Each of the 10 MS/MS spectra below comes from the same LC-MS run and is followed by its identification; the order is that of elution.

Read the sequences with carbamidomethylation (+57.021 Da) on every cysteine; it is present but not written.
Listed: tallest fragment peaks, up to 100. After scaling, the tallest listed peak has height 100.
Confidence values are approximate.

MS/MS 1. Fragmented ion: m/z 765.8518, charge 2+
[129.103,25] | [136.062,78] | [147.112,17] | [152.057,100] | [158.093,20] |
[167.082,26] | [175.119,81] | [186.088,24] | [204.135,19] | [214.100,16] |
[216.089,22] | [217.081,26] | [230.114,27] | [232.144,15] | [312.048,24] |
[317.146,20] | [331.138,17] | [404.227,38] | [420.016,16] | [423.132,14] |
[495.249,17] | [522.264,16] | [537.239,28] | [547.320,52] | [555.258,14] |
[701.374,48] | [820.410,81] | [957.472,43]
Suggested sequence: QMANEHGTDTSIAR
Certainty: 0.90
Ion assignments: y1-NH3 158.093, y1 175.119, b3 331.138, y5 547.320, y8 820.410, y9 957.472

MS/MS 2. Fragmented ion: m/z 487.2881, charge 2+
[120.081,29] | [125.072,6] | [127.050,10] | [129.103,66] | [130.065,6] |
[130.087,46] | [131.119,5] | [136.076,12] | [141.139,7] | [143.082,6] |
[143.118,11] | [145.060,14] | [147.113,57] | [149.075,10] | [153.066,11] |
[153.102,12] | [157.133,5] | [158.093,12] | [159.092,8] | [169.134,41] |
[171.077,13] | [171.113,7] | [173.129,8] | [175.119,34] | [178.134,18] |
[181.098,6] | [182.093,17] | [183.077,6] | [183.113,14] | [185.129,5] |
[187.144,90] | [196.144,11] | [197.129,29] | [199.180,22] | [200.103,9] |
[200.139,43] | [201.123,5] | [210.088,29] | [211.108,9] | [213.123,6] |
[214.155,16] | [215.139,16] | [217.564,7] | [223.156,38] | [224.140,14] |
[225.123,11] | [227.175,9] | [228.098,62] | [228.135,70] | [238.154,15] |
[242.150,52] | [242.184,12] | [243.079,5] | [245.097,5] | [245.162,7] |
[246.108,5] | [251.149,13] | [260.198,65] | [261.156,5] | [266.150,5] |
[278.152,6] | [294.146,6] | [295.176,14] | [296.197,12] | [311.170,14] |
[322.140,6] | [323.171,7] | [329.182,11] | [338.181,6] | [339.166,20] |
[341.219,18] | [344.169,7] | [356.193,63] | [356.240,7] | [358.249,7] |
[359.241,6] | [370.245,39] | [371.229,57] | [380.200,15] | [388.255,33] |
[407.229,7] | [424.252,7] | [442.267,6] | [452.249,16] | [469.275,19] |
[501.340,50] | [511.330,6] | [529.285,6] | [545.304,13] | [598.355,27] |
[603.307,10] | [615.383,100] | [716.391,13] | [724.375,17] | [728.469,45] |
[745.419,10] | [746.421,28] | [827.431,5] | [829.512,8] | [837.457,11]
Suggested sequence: GSTLNLQLK
Certainty: 0.99
Ion assignments: b2-H2O 127.050, y1-H2O 129.103, y1-NH3 130.087, b2 145.060, y1 147.113, b3-H2O 228.098, y2-H2O 242.184, b3 246.108, y2 260.198, int(TLN-H2O) 311.170, int(TLN) 329.182, int(LNL) 341.219, int(NLQ) 356.193, y3-H2O 370.245, y3-NH3 371.229, y3 388.255, int(TLNL) 442.267, int(LNLQ) 469.275, y4 501.340, y5-NH3 598.355, y5 615.383, y6 728.469, y7 829.512

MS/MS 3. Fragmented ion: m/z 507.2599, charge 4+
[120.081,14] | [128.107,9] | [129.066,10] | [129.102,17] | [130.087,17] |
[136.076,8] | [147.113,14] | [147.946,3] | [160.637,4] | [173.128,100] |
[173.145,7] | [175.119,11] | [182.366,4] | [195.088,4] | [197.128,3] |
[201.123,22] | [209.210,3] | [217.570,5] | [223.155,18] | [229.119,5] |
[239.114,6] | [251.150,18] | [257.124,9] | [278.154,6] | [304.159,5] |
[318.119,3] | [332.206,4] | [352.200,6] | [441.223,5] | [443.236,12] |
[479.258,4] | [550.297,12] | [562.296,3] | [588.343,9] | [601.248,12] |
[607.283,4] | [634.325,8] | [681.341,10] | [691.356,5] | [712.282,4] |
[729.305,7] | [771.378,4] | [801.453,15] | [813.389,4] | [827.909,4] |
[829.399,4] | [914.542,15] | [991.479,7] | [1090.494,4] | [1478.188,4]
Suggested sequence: SLGAQQTHLVYGHGGELMK
Certainty: 0.90
Ion assignments: y1-H2O 129.102, y1-NH3 130.087, imm Y 136.076, y1 147.113, a2 173.128, b2 201.123, int(GAQ) 257.124, y2 278.154, int(THL) 352.200, y6 634.325, y7 771.378, y9 991.479
Probable co-eluting peptide: HIIDAMLQCHER, 3+, precursor 508.25. Ions: y1 175.119, b2 251.150, y2 304.159, y3 441.223, b4 479.258, b5 550.297, y4 601.248, b6 681.341

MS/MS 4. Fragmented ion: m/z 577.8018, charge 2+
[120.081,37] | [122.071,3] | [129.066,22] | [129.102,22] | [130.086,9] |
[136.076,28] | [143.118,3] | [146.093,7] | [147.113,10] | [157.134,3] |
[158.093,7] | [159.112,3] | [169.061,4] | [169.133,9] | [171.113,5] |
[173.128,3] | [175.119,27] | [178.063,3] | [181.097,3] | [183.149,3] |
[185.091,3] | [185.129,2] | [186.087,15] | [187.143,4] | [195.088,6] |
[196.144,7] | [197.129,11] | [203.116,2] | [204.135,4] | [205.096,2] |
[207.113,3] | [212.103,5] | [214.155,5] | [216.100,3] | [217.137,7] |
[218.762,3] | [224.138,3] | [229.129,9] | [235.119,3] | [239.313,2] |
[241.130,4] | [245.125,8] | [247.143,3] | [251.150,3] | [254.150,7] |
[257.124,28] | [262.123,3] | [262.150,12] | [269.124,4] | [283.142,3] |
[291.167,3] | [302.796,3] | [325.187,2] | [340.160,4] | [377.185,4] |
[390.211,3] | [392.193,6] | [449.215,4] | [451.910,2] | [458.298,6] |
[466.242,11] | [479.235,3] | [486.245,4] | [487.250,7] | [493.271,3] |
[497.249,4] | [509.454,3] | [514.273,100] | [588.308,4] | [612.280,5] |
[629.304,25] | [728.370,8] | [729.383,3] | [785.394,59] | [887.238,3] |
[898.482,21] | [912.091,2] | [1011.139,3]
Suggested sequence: AGQIGVYGFSR
Certainty: 0.99
Ion assignments: imm F 120.081, b2 129.066, imm Y 136.076, int(IG-CO) 143.118, y1-NH3 158.093, int(IG) 171.113, y1 175.119, int(GQ) 186.087, int(GF) 205.096, a3 229.129, y2-NH3 245.125, b3 257.124, y2 262.150, int(GVYG) 377.185, y3-NH3 392.193, y4-NH3 449.215, y4 466.242, y5-NH3 612.280, y5 629.304, y6 728.370, y7 785.394, y8 898.482

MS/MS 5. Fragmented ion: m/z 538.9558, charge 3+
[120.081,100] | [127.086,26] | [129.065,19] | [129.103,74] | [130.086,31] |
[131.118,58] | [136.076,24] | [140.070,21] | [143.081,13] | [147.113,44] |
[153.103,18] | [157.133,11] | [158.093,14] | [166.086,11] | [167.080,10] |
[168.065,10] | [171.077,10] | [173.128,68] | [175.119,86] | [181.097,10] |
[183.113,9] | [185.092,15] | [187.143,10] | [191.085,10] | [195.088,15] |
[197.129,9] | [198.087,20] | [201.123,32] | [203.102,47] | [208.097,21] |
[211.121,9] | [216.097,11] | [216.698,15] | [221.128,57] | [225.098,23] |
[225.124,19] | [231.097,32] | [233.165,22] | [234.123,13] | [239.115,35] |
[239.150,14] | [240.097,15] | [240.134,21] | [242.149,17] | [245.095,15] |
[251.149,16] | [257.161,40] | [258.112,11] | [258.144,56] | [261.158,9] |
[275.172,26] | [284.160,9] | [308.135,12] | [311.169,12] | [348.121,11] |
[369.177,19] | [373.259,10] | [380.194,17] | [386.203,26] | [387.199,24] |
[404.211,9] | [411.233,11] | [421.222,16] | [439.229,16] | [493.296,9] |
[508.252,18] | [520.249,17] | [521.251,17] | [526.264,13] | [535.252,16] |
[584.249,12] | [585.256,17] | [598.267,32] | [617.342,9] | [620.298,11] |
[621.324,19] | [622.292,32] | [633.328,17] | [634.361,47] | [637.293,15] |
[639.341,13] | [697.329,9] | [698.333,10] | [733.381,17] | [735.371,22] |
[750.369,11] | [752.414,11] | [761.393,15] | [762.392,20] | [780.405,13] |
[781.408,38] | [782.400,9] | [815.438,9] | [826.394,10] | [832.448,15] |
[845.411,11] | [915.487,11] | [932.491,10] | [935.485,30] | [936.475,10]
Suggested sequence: IQSITHSLLSMEQK
Certainty: 0.99
Ion assignments: y1-H2O 129.103, y1-NH3 130.086, y1 147.113, b2-NH3 225.124, b2 242.149, y2-H2O 257.161, y2-NH3 258.144, y2 275.172, b3-H2O 311.169, y3-H2O 386.203, y3 404.211, y4 535.252, y5 622.292, y6 735.371, b7-NH3 750.369, y8 935.485

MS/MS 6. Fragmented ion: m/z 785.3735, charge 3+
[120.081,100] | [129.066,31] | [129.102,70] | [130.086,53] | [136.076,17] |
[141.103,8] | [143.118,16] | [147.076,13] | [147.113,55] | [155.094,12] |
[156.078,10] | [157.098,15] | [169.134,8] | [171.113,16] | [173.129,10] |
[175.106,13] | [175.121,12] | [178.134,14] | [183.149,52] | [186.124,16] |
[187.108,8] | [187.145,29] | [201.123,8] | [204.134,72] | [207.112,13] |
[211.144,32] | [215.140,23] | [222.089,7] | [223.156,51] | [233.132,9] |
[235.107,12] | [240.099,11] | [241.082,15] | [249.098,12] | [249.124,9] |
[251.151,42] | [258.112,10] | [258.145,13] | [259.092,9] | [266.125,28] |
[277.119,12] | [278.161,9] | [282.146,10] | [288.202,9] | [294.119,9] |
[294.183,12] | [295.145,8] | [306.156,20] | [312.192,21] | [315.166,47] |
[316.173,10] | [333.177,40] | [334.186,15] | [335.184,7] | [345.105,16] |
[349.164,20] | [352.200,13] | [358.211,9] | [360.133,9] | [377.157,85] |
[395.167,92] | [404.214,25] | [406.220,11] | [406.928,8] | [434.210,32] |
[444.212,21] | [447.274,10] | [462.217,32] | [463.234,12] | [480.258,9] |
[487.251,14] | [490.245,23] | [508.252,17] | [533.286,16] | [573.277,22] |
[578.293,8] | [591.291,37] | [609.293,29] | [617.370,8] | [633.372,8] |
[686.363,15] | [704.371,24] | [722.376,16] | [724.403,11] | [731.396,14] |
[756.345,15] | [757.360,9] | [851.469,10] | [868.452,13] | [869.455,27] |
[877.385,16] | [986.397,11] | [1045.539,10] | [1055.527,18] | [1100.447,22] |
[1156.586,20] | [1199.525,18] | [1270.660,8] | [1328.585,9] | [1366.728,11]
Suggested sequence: EQHITIPAHQVNDDFFEEGK
Certainty: 0.99
Ion assignments: imm F 120.081, y1-H2O 129.102, y1-NH3 130.086, y1 147.113, int(IP-CO) 183.149, y2-H2O 186.124, y2-NH3 187.108, int(IT-CO) 187.145, y2 204.134, int(IP) 211.144, int(IT) 215.140, int(HI-CO) 223.156, b2-H2O 240.099, b2-NH3 241.082, int(FE-CO) 249.124, int(HI) 251.151, b2 258.112, int(EE) 259.092, int(QH) 266.125, int(FE) 277.119, int(TIP-H2O) 294.183, int(FF) 295.145, int(PAH) 306.156, int(TIP) 312.192, y3-H2O 315.166, y3 333.177, int(HIT-H2O) 334.186, int(NDD) 345.105, int(HIT) 352.200, b3-H2O 377.157, b3 395.167, int(PAHQ) 434.210, y4-H2O 444.212, y4 462.217, a4 480.258, b4-H2O 490.245, b4 508.252, int(PAHQV) 533.286, b10 2+ 578.293, b5-H2O 591.291, b5 609.293, b6-H2O 704.371, b6 722.376, y6 756.345, y8 986.397, y9 1100.447, y10 1199.525

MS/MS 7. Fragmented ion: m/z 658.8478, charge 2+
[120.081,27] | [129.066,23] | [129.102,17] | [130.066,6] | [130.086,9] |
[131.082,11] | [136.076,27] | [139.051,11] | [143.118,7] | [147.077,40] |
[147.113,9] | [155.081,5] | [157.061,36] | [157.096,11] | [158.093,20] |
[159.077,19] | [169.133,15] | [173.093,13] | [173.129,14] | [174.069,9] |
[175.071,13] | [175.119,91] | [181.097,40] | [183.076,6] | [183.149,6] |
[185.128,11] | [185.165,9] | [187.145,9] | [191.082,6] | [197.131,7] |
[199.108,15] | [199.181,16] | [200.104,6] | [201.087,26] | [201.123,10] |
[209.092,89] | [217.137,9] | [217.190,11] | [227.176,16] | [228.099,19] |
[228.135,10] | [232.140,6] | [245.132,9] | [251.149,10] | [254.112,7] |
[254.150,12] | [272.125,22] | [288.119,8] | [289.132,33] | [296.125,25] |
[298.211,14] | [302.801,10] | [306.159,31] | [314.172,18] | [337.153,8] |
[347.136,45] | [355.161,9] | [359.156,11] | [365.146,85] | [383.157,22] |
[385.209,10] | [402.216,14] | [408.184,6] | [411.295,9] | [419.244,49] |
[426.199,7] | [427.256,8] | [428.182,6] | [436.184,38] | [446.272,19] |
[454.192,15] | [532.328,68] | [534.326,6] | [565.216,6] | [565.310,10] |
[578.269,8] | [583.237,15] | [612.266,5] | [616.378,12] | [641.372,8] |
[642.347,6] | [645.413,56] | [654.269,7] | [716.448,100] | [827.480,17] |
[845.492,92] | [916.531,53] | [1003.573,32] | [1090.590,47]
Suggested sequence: EPSSAEAIIIMR
Certainty: 0.99
Ion assignments: int(SA-CO) 131.082, int(SS-CO) 147.077, int(SS-H2O) 157.061, y1-NH3 158.093, int(SA) 159.077, int(AE-CO) 173.093, int(SS) 175.071, y1 175.119, int(AE-H2O) 183.076, int(AI) 185.128, a2 199.108, int(II-CO) 199.181, int(AE) 201.087, b2-H2O 209.092, int(IM-CO) 217.137, int(II) 227.176, int(IM) 245.132, int(PSS-H2O) 254.112, int(PSS) 272.125, int(SAE) 288.119, y2-NH3 289.132, b3-H2O 296.125, int(AII) 298.211, y2 306.159, int(EAI) 314.172, int(SAEA) 359.156, b4-H2O 383.157, int(AEAI) 385.209, y3-NH3 402.216, int(AIII) 411.295, y3 419.244, int(EAII) 427.256, b5-H2O 454.192, y4 532.328, b6-H2O 583.237, y5 645.413, b7-H2O 654.269, y6 716.448, y7-H2O 827.480, y7 845.492, y8 916.531, y10 1090.590

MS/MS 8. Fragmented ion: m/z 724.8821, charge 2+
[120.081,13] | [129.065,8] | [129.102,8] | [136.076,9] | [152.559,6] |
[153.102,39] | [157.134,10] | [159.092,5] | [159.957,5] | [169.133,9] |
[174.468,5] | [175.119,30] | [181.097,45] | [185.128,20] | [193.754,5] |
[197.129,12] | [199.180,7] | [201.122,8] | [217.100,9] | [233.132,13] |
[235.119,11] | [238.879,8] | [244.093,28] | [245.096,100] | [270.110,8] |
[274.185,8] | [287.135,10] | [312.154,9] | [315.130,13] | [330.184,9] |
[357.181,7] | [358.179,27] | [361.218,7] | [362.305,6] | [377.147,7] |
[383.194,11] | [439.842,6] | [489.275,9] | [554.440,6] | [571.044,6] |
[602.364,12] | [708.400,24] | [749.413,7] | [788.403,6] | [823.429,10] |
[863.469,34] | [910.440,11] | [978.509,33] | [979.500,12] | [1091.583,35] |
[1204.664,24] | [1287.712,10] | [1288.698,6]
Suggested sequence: PM[+15.9949]IIDNFLQSVR
Certainty: 0.90
Ion assignments: imm F 120.081, y1 175.119, b2-CH4SO 181.097, a2 217.100, b2 245.096, y2 274.185, a3 330.184, b3 358.179, y3 361.218, int(DNF) 377.147, y4 489.275, y5 602.364, y7 863.469, y8 978.509, y9 1091.583, y10 1204.664, y11-CH4SO 1287.712

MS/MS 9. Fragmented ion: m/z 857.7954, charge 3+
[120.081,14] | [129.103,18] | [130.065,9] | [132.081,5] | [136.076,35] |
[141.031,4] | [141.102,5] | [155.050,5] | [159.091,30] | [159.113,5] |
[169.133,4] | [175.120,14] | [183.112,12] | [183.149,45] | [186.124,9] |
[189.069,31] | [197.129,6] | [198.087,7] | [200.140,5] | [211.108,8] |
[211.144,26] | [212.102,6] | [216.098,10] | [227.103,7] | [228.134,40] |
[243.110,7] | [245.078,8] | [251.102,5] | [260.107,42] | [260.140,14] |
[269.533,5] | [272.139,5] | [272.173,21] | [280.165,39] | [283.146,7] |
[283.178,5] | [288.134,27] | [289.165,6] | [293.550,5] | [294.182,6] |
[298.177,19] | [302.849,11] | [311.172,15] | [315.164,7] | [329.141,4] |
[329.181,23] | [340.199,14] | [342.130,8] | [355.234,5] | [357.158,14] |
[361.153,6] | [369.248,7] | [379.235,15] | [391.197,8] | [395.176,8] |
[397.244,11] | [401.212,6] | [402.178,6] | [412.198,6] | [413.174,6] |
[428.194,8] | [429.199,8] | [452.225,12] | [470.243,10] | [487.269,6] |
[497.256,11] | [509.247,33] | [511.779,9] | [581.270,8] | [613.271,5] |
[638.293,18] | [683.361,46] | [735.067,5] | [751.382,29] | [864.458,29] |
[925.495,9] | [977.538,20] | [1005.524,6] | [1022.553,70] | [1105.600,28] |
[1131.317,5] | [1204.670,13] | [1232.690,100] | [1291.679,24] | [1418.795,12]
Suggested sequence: LNTWLADEPISVPIPGGKPWQPR
Certainty: 0.90
Ion assignments: imm W 159.091, y1 175.120, a2 200.140, b2-NH3 211.108, int(PGG) 212.102, b2 228.134, y2 272.173, int(PIS-H2O) 280.165, int(GKP) 283.178, int(PIS) 298.177, b3-H2O 311.172, b3 329.181, int(PGGK) 340.199, int(DEP) 342.130, int(PISV) 397.244, int(NTW) 402.178, int(PWQ) 412.198, int(LADE) 429.199, b4-H2O 497.256, y9 2+ 511.779, y5 683.361, y8 925.495, y9-NH3 1005.524, y9 1022.553, y11 1232.690, y13 1418.795
Probable co-eluting peptide: MGAYSVQLLLEGYGGR, 2+, precursor 857.43. Ions: b2 189.069, b3 260.107, y3 289.165, y4 452.225, y5 509.247, y6 638.293, y8 864.458, y9 977.538, y10 1105.600, y11 1204.670

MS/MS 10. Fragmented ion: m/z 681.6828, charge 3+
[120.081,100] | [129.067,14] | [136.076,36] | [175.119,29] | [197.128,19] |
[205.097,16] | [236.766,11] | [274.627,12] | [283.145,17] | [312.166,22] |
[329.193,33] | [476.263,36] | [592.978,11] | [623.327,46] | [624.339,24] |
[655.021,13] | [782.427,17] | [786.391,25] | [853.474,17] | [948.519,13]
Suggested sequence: KPENSILAFGAEYFFPGR
Certainty: 0.90
Ion assignments: imm F 120.081, int(GA) 129.067, imm Y 136.076, y1 175.119, int(FG) 205.097, y5 2+ 312.166, y3 329.193, y4 476.263, y5 623.327, b7 782.427, y6 786.391, b8 853.474

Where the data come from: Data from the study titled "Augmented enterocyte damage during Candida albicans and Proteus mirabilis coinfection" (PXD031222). Species in the dataset: Candida albicans and Proteus mirabilis HI4320. Experimental condition: strain: HI4320; medium: KBM cell culture medium; treatment: none (unconditioned medium); time: 5 h. The enzyme used for digestion was trypsin. Acquisition instrument: Q Exactive HF.